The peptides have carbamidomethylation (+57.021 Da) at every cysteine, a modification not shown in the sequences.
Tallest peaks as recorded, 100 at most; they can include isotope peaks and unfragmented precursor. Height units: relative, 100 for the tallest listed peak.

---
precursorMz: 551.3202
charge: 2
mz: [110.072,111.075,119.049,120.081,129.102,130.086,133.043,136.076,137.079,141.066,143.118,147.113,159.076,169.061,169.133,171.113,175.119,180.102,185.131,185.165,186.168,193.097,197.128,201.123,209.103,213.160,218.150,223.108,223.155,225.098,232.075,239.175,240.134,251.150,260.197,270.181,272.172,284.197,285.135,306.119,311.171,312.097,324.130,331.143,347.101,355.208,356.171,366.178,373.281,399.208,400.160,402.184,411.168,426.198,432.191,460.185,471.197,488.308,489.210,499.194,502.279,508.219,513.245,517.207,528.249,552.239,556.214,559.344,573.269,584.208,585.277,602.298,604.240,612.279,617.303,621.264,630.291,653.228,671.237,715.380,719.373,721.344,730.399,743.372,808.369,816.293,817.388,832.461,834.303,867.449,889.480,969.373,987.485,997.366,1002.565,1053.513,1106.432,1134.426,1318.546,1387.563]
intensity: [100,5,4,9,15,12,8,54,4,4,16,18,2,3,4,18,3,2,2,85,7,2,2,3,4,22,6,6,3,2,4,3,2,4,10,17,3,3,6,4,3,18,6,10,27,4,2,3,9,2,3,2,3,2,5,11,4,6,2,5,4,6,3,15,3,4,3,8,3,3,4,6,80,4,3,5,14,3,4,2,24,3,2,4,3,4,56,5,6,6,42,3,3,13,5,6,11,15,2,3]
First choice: VLGLCADILK
Confidence: 0.99
PTMs: only the fixed ones | Theoretical neutral mass: 1100.6264 Da | Error: -0.5 ppm | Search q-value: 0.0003 | Measured neutral mass: 1100.626 Da
Identified fragments: y1-H2O 129.102; y1-NH3 130.086; imm C(cam) 133.043; y1 147.113; a2 185.165; a2 13C 186.168; b2 213.160; y2 260.197; b3 270.181; int(LGL) 284.197; int(GLC) 331.143; int(CAD) 347.101; y3 373.281; int(GLCA) 402.184; int(LCAD) 460.185; y4 488.308; y5 559.344; y6 719.373; y7 832.461; y8 889.480; y9 1002.565

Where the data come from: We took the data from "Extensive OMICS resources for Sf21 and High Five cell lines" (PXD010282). Species in the dataset: Spodoptera frugiperda and Trichoplusia ni. Recorded for this sample: strain: Sf21; material: cells; extract: tryptic peptides, high pH reversed-phase prefractionated; method: MaxQuant Andromeda peak list, HCD FTMS. Proteolysis: trypsin. Note that fragments of known charge are reported as if singly charged.